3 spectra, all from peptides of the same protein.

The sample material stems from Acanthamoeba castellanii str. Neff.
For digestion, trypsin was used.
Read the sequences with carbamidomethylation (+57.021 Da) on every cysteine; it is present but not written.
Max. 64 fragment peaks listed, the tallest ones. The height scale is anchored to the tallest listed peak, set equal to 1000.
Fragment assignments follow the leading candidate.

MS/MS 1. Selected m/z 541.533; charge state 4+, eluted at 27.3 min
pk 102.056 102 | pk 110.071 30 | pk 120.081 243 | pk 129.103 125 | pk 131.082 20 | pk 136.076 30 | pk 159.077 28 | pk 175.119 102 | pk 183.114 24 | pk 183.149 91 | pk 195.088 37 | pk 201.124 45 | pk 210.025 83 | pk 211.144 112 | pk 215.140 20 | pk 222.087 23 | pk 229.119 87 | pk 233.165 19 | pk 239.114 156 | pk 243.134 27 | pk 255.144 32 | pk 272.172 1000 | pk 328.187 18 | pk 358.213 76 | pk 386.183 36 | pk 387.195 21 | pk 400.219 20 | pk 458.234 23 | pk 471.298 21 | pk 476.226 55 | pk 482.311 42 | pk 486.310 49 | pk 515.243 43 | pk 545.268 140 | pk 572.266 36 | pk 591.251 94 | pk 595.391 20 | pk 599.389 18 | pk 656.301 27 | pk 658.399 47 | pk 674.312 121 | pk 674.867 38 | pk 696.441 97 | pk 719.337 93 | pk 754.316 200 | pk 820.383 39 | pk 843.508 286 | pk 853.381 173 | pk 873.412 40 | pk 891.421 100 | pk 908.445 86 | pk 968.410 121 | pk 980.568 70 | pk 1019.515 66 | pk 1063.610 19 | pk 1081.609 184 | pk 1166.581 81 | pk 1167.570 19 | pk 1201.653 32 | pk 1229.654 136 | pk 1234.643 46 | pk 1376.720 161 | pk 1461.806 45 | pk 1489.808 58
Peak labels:
mz,ion
102.056,imm. E
120.081,imm. F
131.082,int(SA-CO)
159.077,int(SA)
175.119,y1
183.114,b2-NH3
183.149,int(PL-CO)
211.144,int(PL)
215.140,int(LE-CO)
243.134,int(LE)
255.144,y2-NH3
272.172,y2
358.213,int(PLF)
387.195,y3
400.219,b4
458.234,y4
471.298,int(PLFL)
486.310,int(KPLF)
515.243,b5
545.268,y5
572.266,b6
656.301,y6-H2O
674.312,y6
719.337,b7
820.383,b8
873.412,b9-H2O
891.421,b9
1019.515,b10
1201.653,a12
1229.654,b12
1376.720,b13
1461.806,a14
1489.808,b14
Sequences that fit:
1) KAEADGFTAKPLFLESADPR (confident)

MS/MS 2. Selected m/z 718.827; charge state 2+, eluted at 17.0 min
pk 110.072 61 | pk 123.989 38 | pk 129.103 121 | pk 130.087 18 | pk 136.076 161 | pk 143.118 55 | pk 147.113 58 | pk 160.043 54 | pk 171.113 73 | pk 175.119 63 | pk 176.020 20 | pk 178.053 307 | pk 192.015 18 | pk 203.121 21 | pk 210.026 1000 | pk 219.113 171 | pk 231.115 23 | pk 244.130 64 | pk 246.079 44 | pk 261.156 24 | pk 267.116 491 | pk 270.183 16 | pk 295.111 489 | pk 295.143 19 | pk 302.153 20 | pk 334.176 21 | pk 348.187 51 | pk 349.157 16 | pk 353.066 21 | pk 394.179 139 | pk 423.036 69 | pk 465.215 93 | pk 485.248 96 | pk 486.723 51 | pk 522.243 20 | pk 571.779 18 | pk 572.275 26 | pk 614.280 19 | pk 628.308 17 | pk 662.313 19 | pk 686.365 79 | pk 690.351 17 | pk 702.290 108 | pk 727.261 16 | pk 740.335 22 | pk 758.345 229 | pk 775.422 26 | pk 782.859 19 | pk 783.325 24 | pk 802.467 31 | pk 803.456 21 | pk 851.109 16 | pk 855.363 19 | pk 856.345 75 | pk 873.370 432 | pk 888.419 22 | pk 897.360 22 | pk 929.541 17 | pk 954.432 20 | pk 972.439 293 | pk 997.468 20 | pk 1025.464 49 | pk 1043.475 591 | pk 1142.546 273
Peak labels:
mz,ion
110.072,imm. H
129.103,y1-H2O
130.087,y1-NH3
136.076,imm. Y
143.118,int(VA-CO)
147.113,y1
171.113,int(VA)
203.121,int(MV-CO)
231.115,int(MV)
244.130,y2-NH3
261.156,y2
267.116,a2
270.183,int(VAV)
295.111,b2
302.153,int(MVA)
348.187,y3
394.179,b3
465.215,b4
485.248,y4
486.723,y9^2
522.243,y10^2
571.779,y11^2
740.335,y7-H2O
758.345,y7
855.363,y8-H2O
856.345,y8-NH3
873.370,y8
954.432,y9-H2O
972.439,y9
1025.464,y10-H2O
1043.475,y10
1142.546,y11
Sequences that fit:
1) YMVAVDGSEHSNK (confident)

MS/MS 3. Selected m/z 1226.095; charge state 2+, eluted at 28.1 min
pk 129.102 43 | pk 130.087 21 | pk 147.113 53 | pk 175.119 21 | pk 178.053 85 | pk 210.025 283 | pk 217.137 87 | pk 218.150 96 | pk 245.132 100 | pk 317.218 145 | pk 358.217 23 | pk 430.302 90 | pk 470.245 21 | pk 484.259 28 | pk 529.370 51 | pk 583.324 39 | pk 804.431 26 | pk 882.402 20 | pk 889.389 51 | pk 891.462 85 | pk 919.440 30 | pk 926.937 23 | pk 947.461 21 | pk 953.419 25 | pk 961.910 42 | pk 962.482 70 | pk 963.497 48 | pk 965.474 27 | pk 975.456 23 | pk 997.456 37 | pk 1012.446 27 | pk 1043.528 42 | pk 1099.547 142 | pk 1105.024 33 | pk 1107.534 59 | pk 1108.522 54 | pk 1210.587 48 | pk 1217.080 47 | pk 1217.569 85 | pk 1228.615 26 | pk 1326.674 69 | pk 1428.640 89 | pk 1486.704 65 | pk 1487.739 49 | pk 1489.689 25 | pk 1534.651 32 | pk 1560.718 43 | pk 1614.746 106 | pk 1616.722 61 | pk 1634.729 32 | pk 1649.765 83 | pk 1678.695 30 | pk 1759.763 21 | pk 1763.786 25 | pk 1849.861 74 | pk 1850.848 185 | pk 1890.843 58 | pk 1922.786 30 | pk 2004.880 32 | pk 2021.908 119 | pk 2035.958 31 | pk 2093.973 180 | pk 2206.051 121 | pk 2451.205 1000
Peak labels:
mz,ion
129.102,y1-H2O
130.087,y1-NH3
147.113,y1
217.137,a2
218.150,y2
245.132,b2
317.218,y3
358.217,b3
430.302,y4
484.259,b5-H2O
529.370,y5
583.324,b6-H2O
804.431,y7
882.402,y15^2
891.462,y8
947.461,b9-H2O
961.910,b17^2
962.482,y9
965.474,b9
975.456,y17^2
1099.547,y10
1108.522,b20-H2O^2
1210.587,y11-NH3
1217.080,precursor-H2O^2
1217.569,precursor-NH3^2
1326.674,y12
1486.704,y13
1489.689,b13
1560.718,b14
1649.765,y14
1763.786,y15
1850.848,y16
1922.786,b17
2004.880,b18-NH3
2021.908,b18
2093.973,y19
Sequences that fit:
1) MLLGSVSNYCVQHASCDVIVAK (confident)

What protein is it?
Universal stress domain containing protein (ACA1_399900, L8GID1).

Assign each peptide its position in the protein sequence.
YMVAVDGSEHSNK (4-16), KAEADGFTAKPLFLESADPR (55-74), MLLGSVSNYCVQHASCDVIVAK (102-123).

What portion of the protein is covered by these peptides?
covered=55; length=123 residues; coverage=45%